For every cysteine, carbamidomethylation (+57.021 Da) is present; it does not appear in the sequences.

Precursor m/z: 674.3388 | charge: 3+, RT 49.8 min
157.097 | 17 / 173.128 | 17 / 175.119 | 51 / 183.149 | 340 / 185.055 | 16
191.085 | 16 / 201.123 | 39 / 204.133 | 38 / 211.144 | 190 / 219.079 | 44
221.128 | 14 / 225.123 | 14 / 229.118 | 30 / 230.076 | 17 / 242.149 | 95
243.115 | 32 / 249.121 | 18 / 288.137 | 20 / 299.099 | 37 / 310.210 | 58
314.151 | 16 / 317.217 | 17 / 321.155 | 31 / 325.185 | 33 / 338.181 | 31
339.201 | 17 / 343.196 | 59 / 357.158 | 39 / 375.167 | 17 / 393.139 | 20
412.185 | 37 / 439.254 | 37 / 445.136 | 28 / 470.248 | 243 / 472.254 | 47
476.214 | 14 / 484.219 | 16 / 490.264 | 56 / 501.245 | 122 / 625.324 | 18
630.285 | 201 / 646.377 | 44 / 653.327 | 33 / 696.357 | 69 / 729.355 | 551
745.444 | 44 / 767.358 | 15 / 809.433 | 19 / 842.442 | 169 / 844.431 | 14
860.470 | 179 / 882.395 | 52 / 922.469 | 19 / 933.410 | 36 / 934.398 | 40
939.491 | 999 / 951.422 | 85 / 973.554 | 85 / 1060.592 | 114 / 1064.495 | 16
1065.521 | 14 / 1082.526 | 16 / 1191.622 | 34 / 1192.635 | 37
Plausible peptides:
1) IQTFYNDSLPIVEYYR 0.99
Mods: none | Chemical formula: C95H137N21O28 | Monoisotopic mass: 2019.9942 Da | Error: +0.2 ppm | Share of listed intensity explained: 77% | Bonds covered: 12 of 15 | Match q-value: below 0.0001 | Protein's organism: Nezara viridula | Measured neutral mass: 2019.995 Da | Stretches of unproven order: I1-Q2, N6-D7, S8-L9
Peaks accounted for:
157.097 | 17 none / 173.128 | 17 SL-CO internal / 175.119 | 51 y1 / 183.149 | 340 LP-CO internal / 185.055 | 16 none
191.085 | 16 none / 201.123 | 39 SL internal / 204.133 | 38 none / 211.144 | 190 LP internal / 219.079 | 44 none
221.128 | 14 TF-CO internal / 225.123 | 14 b2-NH3 / 229.118 | 30 VE internal / 230.076 | 17 ND internal / 242.149 | 95 b2
243.115 | 32 none / 249.121 | 18 TF internal / 288.137 | 20 none / 299.099 | 37 none / 310.210 | 58 PIV internal
314.151 | 16 none / 317.217 | 17 none / 321.155 | 31 y2-NH3 / 325.185 | 33 b3-H2O / 338.181 | 31 y2
339.201 | 17 none / 343.196 | 59 b3 / 357.158 | 39 none / 375.167 | 17 none / 393.139 | 20 YND internal
412.185 | 37 TFY internal / 439.254 | 37 PIVE internal / 445.136 | 28 none / 470.248 | 243 y7^2 / 472.254 | 47 b4-H2O
476.214 | 14 none / 484.219 | 16 y3-NH3 / 490.264 | 56 b4 / 501.245 | 122 y3 / 625.324 | 18 none
630.285 | 201 y4 / 646.377 | 44 none / 653.327 | 33 b5 / 696.357 | 69 none / 729.355 | 551 y5
745.444 | 44 none / 767.358 | 15 none / 809.433 | 19 none / 842.442 | 169 y6 / 844.431 | 14 none
860.470 | 179 none / 882.395 | 52 b7 / 922.469 | 19 y7-NH3 / 933.410 | 36 none / 934.398 | 40 none
939.491 | 999 y7 / 951.422 | 85 b8-H2O / 973.554 | 85 none / 1060.592 | 114 none / 1064.495 | 16 b9-H2O
1065.521 | 14 none / 1082.526 | 16 none / 1191.622 | 34 none / 1192.635 | 37 none
Apparently also in the isolation window: GVMSIDVTDLLGK (2+, m/z 674.36): 157.097 (b2), 204.133 (y2), 288.137 (b3), 317.217 (y3), 375.167 (b4), 646.377 (y6), 745.444 (y7), 860.470 (y8), 973.554 (y9), 1060.592 (y10), 1191.622 (y11)

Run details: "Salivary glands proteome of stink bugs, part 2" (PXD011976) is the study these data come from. Source species: Nezara viridula. Digestion protease: trypsin. Run on Q Exactive Plus.